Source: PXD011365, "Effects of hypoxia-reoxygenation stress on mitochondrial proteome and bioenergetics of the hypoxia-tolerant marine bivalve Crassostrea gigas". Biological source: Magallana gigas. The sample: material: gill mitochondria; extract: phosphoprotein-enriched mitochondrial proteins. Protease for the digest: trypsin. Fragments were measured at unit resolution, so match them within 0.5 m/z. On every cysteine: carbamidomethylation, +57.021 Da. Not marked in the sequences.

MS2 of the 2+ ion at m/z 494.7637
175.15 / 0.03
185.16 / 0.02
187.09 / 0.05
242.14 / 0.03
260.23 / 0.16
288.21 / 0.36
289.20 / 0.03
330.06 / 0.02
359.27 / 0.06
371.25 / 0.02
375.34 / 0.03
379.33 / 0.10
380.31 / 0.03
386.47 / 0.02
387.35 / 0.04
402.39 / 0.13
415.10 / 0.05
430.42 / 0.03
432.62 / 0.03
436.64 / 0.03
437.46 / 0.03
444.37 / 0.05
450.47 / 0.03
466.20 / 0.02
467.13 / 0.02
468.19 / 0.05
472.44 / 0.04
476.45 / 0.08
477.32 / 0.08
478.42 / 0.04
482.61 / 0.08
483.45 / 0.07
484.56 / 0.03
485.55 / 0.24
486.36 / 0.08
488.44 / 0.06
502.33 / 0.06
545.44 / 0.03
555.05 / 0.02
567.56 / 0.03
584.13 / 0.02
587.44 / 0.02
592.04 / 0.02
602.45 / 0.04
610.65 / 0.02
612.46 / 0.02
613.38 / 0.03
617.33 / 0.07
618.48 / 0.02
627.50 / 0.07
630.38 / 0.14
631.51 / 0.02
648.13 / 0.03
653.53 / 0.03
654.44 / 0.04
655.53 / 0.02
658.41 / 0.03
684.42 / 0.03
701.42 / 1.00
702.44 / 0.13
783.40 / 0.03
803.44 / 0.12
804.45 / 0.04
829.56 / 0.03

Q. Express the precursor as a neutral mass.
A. 987.513 Da, where the mass equals 2 times (m/z − 1.00728).

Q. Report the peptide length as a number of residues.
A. 8 residues long.

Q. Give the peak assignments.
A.
  175.15 y1
  387.35 y3
  502.33 y4
  630.38 y5
  701.42 y6
  359.27 b3
  612.46 y5-H2O
  613.38 y5-NH3
  260.23 a2
  288.21 y2 or b2
  485.55 prec-H2O(2+)
  631.51 y5 M+1
  702.44 y6 M+1

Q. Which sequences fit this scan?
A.
1) TWAQDVLR | 0.99

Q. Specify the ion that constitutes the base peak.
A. m/z 701.42 is assigned as y6, that is, the last 6 residues (AQDVLR), charge 1+.

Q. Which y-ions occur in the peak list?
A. y1, y3, y4, y5 and y6.

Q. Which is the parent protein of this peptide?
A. Neuroglian (A0A8W8M0R5), residues 33 to 40 (not unique: other genes encoding it, 57).